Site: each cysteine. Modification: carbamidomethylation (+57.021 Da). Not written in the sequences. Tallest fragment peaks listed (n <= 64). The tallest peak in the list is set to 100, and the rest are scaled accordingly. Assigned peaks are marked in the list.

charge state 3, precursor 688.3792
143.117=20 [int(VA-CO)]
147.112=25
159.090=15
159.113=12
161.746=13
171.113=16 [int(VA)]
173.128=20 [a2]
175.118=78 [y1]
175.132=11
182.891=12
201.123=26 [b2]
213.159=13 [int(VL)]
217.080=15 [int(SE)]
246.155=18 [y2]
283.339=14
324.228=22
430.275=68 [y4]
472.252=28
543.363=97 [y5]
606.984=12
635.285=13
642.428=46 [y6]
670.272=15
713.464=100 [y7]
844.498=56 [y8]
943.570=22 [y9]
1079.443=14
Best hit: VTGFDITVASEVMAVLALAR
Probability: 90%
Cleavages seen: 9 of 19 | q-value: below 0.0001 | Neutral mass: 2062.116 Da | Stretches of unproven order: V1-T2, G3-E11, A17-L18

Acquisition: Origin (species): Phaeodactylum tricornutum. Recorded for this sample: material: cells. The digestion used trypsin. Acquisition instrument: Q Exactive Plus.